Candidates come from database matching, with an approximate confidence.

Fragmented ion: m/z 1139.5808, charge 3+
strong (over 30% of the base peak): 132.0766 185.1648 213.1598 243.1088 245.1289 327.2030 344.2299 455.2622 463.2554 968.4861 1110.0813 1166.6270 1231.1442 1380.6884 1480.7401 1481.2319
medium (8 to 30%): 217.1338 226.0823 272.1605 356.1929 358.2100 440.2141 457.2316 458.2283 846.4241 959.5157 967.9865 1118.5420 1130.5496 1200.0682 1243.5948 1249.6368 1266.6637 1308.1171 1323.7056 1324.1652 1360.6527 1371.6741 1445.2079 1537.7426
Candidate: SALANAENNAELSVDTLVVKSVMVDEGPTMRR
ID confidence: 90%
Alternative assignments: nothing close
PTMs: none; Formula: C142H242N42O51S2; Monoisotopic mass: 3415.7076 Da; Bonds covered: 11 of 31; From protein: Large ribosomal subunit protein uL22 (rplV, B2UMT4); Taxon: Akkermansia muciniphila; Observed mass: 3415.721 Da; Residues the ladder does not order: S1-L3, S13-D15, T16-D25, E26-R32
Explained peaks: b3 at 272.1605, b5-NH3 at 440.2141, y7 at 846.4241, y17 2+ at 959.5157, y20 2+ at 1110.0813, y21 2+ at 1166.6270, y22 2+ at 1231.1442, y23 2+ at 1266.6637, y12-NH3 at 1360.6527, y25 2+ at 1380.6884, y26 2+ at 1445.2079, y27 2+ at 1480.7401, y27 2+ 13C at 1481.2319, y28 2+ at 1537.7426

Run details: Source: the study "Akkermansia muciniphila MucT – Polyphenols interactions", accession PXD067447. The origin of the sample is Akkermansia muciniphila ATCC BAA-835. Conditions of this sample: strain: MucT (ATCC BAA-835); material: cells; medium: basal medium; treatment: vehicle control; time: 21 h. Proteolysis: trypsin. Note that the data were acquired on Orbitrap Exploris 480 with HCD fragmentation.